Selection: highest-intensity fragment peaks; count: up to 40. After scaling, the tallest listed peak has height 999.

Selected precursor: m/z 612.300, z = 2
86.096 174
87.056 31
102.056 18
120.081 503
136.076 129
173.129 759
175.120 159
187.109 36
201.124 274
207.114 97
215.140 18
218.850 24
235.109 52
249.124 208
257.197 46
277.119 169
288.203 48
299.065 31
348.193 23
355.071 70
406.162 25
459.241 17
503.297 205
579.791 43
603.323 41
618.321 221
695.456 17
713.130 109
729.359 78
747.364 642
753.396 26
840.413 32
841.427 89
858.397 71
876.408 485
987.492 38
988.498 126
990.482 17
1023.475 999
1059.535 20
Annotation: 86.096 [Imm-L/I]; 102.056 [Imm-E]; 120.081 [Imm-F]; 173.129 [a2]; 175.120 [y1]; 201.124 [b2]; 249.124 [FE-CO internal]; 277.119 [FE internal]; 288.203 [y2]; 348.193 [b3]; 406.162 [FEE internal]; 503.297 [y4]; 618.321 [y5]; 729.359 [y6-H2O]; 747.364 [y6]; 858.397 [y7-H2O]; 876.408 [y7]; 1023.475 [y8]
Leading candidate: SIFEEDSQLR (very high, 99%)
Modifications: none
Calculated mass: 1222.5830 Da
Intensity explained: 82%
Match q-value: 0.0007
Source protein: Ectopic P granules protein 5 homolog (EPG5, Q9HCE0)

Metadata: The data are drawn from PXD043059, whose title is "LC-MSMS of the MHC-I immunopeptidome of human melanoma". Source species: Homo sapiens. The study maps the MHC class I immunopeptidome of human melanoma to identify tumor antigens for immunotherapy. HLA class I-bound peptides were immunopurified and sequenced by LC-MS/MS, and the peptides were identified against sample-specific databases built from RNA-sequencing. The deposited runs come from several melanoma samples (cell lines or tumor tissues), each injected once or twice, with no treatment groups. Conditions of this sample: extract: MHC class I immunoprecipitated peptides. These are peptides measured without any protease digest. MS instrument: orbitrap.